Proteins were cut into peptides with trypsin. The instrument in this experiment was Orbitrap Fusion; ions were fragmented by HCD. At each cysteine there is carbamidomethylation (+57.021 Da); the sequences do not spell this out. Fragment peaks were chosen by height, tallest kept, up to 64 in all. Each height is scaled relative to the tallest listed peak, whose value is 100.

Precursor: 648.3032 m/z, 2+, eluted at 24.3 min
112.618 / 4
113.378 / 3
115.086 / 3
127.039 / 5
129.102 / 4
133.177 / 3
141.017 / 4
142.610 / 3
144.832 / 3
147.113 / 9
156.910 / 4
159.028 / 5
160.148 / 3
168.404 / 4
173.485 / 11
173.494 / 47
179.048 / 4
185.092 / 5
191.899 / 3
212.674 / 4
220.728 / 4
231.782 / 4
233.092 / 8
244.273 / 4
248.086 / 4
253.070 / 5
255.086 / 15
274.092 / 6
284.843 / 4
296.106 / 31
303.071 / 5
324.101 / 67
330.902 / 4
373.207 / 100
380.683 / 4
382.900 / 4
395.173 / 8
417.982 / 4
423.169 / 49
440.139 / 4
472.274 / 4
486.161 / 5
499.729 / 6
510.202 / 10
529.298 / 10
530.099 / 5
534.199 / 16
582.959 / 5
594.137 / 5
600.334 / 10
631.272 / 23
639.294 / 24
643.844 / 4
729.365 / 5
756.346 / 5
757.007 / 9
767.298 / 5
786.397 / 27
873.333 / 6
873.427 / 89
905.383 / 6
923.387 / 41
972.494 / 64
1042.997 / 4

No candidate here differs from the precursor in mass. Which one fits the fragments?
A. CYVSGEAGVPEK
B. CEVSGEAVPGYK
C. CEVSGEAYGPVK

Choice A, CYVSGEAGVPEK.

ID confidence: 99%
Fragment assignments: 129.102 [y1-H2O+], 147.113 [y1+], 296.106 [a2+], 324.101 [b2+], 373.207 [y3+], 395.173 [a3+], 423.169 [b3+], 472.274 [y4+], 510.202 [b4+], 529.298 [y5+], 600.334 [y6+], 639.294 [parent-H2O++], 729.365 [y7+], 767.298 [b7+], 786.397 [y8+], 873.427 [y9+], 905.383 [b9-H2O+], 923.387 [b9+], 972.494 [y10+]